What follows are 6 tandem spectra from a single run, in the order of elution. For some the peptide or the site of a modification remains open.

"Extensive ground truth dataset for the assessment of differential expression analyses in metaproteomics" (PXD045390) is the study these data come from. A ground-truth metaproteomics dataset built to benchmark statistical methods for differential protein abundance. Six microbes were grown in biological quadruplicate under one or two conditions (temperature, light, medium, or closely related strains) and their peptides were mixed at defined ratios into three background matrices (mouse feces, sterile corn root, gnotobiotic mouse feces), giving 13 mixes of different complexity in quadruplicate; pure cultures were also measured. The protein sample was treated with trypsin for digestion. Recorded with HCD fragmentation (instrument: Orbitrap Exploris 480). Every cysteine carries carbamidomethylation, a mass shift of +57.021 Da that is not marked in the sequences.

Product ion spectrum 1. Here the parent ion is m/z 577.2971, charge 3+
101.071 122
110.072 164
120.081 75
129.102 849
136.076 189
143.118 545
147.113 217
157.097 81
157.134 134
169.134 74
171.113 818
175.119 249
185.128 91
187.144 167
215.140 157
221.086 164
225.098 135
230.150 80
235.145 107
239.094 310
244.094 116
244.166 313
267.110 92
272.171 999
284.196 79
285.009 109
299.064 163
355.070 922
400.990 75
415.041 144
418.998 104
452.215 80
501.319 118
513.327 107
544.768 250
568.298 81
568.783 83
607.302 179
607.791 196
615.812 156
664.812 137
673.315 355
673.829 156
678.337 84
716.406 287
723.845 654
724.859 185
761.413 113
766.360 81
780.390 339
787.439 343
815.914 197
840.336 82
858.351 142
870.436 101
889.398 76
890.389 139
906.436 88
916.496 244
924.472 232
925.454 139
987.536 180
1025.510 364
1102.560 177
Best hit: VAITDQDAEASQTKPR
P(correct): 99%
Lower-ranked matches: none found
PTMs: none
Calculated monoisotopic mass: 1728.8642 Da
Precursor mass error: +3.0 ppm
Intensity explained: 49%
Identified fragments: 272.171 = y2 | 171.113 = b2 | 723.845 = y13^2 | 143.118 = a2 | 673.315 = y12^2 | 787.439 = y7 | 780.390 = y14^2 | 716.406 = y6 | 175.119 = y1 | 916.496 = y8 | 815.914 = y15^2 | 987.536 = y9 | 607.302 = y11-NH3^2 | 1102.560 = y10 | 187.144 = internal IT-CO | 215.140 = internal IT | 615.812 = y11^2 | 664.812 = y12-NH3^2 | 157.134 = internal AI-CO | 101.071 = imm(Q) | 501.319 = y4 | 244.094 = internal DQ | 185.128 = internal AI | 230.150 = internal TK | 284.196 = b3

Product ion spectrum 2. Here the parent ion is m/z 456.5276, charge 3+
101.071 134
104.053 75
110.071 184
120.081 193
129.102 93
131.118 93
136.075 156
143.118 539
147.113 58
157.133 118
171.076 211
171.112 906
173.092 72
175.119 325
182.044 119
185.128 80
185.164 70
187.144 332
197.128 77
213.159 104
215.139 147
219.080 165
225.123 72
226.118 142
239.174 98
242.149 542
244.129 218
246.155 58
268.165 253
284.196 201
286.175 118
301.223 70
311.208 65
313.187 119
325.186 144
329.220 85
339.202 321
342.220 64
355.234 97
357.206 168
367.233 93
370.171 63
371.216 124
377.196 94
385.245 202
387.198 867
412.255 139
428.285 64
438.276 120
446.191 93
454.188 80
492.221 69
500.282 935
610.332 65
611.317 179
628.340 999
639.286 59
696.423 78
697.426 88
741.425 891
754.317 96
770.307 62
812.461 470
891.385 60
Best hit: DM[Oxidation]TIHDFDMAR
P(correct): 90%
Lower-ranked matches: none found
PTMs: oxidation on M2
Calculated monoisotopic mass: 1366.5646 Da
Precursor mass error: -2.6 ppm
Intensity explained: 10%
Identified fragments: 175.119 = y1 | 120.081 = imm(F) | 110.071 = imm(H) | 754.317 = y6 | 377.196 = y3 | 446.191 = y7^2 | 104.053 = imm(M) | 492.221 = y4 | 891.385 = y7 | 639.286 = y5 | 246.155 = y2
Likely interfering peptide: VALQIPDR (2+, m/z 456.27): 171.112 = b2 | 284.196 = b3 | 387.198 = y3 | 412.255 = b4 | 500.282 = y4 | 628.340 = y5 | 741.425 = y6 | 812.461 = y7

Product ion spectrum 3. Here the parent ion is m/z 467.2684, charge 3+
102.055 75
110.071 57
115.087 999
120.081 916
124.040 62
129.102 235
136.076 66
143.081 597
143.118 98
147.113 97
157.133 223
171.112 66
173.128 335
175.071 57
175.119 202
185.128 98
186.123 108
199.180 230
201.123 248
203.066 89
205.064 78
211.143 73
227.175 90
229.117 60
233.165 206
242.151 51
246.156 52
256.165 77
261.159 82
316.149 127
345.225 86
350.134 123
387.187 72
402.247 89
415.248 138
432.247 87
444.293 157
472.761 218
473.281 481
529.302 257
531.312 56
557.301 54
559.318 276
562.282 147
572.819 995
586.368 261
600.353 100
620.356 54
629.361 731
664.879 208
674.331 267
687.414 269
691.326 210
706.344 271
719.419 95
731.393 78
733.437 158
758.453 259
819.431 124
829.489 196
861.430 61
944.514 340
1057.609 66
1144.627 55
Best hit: AALSLDAAKDVVAR
P(correct): 99%
Lower-ranked matches: none found
PTMs: none
Calculated monoisotopic mass: 1398.7831 Da
Precursor mass error: +0.2 ppm
Intensity explained: 59%
Identified fragments: 115.087 = a2 | 572.819 = y11^2 | 629.361 = y12^2 | 143.081 = b2 | 944.514 = y9 | 173.128 = internal LS-CO | 559.318 = y5 | 687.414 = y6 | 758.453 = y7 | 529.302 = y10^2 | 201.123 = internal LS | 157.133 = internal AL-CO | 472.761 = y9^2 | 664.879 = y13^2 | 175.119 = y1 | 829.489 = y8 | 444.293 = y4 | 415.248 = y8^2 | 316.149 = internal SLD | 185.128 = internal AL | 143.118 = internal VA-CO | 345.225 = y3 | 256.165 = b3 | 387.187 = internal SLDA | 171.112 = internal VA | 229.117 = internal LD | 1144.627 = y11 | 620.356 = y12-H2O^2 | 246.156 = y2
Likely interfering peptide: SDFLALNR (2+, m/z 468.25): 203.066 = b2 | 350.134 = b3 | 402.247 = y3 | 473.281 = y4 | 586.368 = y5 | 733.437 = y6

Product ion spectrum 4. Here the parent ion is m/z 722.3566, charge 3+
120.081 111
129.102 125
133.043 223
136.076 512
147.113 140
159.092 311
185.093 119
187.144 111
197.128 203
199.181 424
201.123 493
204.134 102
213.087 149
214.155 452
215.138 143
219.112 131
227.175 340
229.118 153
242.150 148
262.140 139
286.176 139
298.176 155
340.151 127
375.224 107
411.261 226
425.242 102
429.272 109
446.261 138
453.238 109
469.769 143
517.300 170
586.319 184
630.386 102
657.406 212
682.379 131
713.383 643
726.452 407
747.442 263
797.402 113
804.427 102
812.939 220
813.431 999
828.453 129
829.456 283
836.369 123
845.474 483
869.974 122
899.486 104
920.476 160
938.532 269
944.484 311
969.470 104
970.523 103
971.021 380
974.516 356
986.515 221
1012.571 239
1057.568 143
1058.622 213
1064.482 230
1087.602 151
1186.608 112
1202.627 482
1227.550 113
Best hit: DICPNHVLDYPDPNVVIGK
P(correct): 90%
Lower-ranked matches: none found
PTMs: only the fixed ones
Calculated monoisotopic mass: 2164.0623 Da
Precursor mass error: -6.6 ppm
Intensity explained: 21%
Identified fragments: 136.076 = imm(Y) | 201.123 = a2 | 726.452 = y7 | 938.532 = y9 | 1064.482 = b9 | 133.043 = imm(C(cam)) | 229.118 = b2 | 469.769 = y9^2 | 147.113 = y1 | 129.102 = y1-H2O | 836.369 = b7 | 1227.550 = b10 | 204.134 = y2
Likely interfering peptide: QIDLESQIAALDK (2+, m/z 722.39): 242.150 = b2 | 262.140 = y2 | 375.224 = y3 | 446.261 = y4 | 517.300 = y5 | 630.386 = y6 | 845.474 = y8 | 974.516 = y9 | 1087.602 = y10 | 1202.627 = y11

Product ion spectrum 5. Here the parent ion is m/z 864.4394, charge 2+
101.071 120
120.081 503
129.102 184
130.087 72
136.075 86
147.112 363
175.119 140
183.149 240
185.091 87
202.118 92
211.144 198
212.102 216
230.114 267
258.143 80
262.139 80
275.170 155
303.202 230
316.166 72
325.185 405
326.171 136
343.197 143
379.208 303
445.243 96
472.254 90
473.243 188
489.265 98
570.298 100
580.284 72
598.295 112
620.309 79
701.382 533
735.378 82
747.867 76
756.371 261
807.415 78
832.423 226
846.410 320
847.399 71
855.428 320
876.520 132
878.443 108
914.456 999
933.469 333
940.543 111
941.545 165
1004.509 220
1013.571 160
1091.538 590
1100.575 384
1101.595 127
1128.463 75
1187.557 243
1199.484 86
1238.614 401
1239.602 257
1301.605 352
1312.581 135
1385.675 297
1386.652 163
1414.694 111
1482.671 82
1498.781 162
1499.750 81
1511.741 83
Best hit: QTLFFSATMPSEIQK
P(correct): 99%
Lower-ranked matches: none found
PTMs: none
Calculated monoisotopic mass: 1726.8600 Da
Precursor mass error: +2.5 ppm
Intensity explained: 48%
Identified fragments: 1091.538 = y10 | 701.382 = y6 | 120.081 = imm(F) | 325.185 = b3-H2O | 1238.614 = y11 | 147.112 = y1 | 933.469 = y8 | 855.428 = precursor-H2O^2 | 1385.675 = y12 | 230.114 = b2 | 832.423 = y7 | 1004.509 = y9 | 212.102 = b2-H2O | 473.243 = b4-NH3 | 129.102 = y1-H2O | 275.170 = y2 | 343.197 = b3 | 326.171 = b3-NH3 | 101.071 = a1 | 878.443 = b8-H2O | 202.118 = a2 | 472.254 = b4-H2O | 185.091 = internal PS | 258.143 = y2-NH3 | 620.309 = b5-NH3 | 130.087 = y1-NH3
Likely interfering peptide: FAPLNSWPDNVNLDK (2+, m/z 865.43): 262.139 = y2 | 316.166 = b3 | 489.265 = y4 | 914.456 = y8 | 1301.605 = y11 | 1414.694 = y12 | 1511.741 = y13

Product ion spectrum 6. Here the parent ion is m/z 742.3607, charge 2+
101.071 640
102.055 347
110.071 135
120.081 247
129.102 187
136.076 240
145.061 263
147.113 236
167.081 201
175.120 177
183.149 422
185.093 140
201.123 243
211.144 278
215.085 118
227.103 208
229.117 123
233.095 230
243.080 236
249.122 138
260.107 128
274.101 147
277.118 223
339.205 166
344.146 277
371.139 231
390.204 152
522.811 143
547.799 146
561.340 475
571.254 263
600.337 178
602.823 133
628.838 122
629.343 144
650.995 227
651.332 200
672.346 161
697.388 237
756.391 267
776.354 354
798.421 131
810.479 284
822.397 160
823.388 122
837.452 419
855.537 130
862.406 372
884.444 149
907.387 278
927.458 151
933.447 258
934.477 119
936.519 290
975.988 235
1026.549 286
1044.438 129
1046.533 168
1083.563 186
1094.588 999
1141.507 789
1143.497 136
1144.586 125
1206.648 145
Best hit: EMQPLEFADIYK
P(correct): 60%
Lower-ranked matches: none found
Identified fragments: 101.071 = imm(Q) | 102.055 = a1 | 756.391 = y6 | 120.081 = imm(F) | 136.076 = imm(Y) | 147.113 = y1 | 243.080 = b2-H2O | 371.139 = b3-H2O | 233.095 = a2 | 129.102 = y1-H2O | 1044.438 = b9-NH3
Likely interfering peptide: GTDGAM[Oxidation]VFEPGFLK (2+, m/z 742.86): 274.101 = b3 | 561.340 = y5 | 837.452 = y7 | 936.519 = y8